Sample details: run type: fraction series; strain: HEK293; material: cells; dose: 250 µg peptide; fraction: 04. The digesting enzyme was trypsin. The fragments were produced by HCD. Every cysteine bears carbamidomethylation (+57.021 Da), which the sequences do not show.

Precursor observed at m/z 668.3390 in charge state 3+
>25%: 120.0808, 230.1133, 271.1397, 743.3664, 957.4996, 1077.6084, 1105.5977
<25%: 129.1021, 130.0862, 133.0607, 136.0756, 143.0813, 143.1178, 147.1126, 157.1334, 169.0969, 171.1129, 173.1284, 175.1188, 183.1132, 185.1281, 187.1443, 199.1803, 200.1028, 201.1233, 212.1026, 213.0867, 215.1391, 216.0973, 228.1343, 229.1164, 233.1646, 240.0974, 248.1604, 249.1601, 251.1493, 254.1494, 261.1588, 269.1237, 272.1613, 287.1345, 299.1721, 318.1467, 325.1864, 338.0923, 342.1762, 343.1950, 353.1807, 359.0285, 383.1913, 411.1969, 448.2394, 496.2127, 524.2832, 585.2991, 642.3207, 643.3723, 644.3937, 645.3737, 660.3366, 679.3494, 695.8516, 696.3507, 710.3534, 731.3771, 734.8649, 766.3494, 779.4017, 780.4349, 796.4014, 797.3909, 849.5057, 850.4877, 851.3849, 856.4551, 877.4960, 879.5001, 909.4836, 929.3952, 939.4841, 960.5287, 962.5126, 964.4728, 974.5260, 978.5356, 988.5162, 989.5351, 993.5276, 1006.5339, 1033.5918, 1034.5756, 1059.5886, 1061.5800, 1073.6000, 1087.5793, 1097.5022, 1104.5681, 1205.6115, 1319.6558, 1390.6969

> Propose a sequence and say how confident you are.
(+43.01)-VQASLAANTFTITGHAETK [almost certain, 99%]

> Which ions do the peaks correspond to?
957.4996 -> y9, 120.0808 -> immonium F, 743.3664 -> y7, 271.1397 -> b2, 1104.5681 -> y10, 856.4551 -> y8, 642.3207 -> y6, 143.0813 -> b1, 129.1021 -> y1-H2O, 272.1613 -> internal ASL, 254.1494 -> internal ASL-H2O, 248.1604 -> y2, 1205.6115 -> y11, 411.1969 -> b4-H2O, 342.1762 -> b3, 147.1126 -> y1, 585.2991 -> y5, 1319.6558 -> y12, 130.0862 -> y1-NH3, 269.1237 -> internal QAS-H2O, 448.2394 -> y4, 287.1345 -> internal QAS, 524.2832 -> b5-H2O, 779.4017 -> y15-NH3^2+, 731.3771 -> y14^2+, 1390.6969 -> y13, 660.3366 -> y12^2+, 939.4841 -> y9-H2O, 696.3507 -> y13^2+ isotope, 343.1950 -> internal ASLA, 695.8516 -> y13^2+

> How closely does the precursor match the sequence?
m/z (calc) = 668.3446; error = -8.4 ppm.

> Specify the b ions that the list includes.
b1, b2 and b3.